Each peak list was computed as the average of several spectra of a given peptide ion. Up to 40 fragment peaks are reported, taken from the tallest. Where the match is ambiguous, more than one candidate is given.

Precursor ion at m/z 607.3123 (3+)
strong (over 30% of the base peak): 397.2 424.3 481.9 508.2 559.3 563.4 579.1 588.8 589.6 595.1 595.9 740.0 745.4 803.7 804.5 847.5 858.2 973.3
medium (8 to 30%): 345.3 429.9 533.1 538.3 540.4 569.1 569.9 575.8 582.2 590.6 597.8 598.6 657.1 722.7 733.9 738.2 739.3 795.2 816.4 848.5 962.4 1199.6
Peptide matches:
#1 LQSTEWLDPELYGLR - 99%
Formula: C83H126N20O26
Monoisotopic mass: 1818.9152 Da
Explained intensity: 39%
Cleavages seen: 7 of 14
Source protein: Chromodomain helicase hrp3 (hrp3, O14139)
Taxon: Schizosaccharomyces pombe
Order not fixed by the main ion series: L1-E5, P9-E10, G13-R15
Matched peaks: 424.3 (y7²⁺), 508.2 (y4), 973.3 (b8), 847.5 (y7), 745.4 (b6), 559.3 (b5), 481.9 (y8²⁺), 345.3 (y3), 848.5 (y7 isotope), 962.4 (y8), 538.3 (y9²⁺), 1199.6 (b10), 429.9 (b7²⁺), 657.1 (b11²⁺)

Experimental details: The sample analysed here came from Schizosaccharomyces pombe. Fragmentation: CID. Fragments were measured at unit resolution, so match them within 0.5 m/z.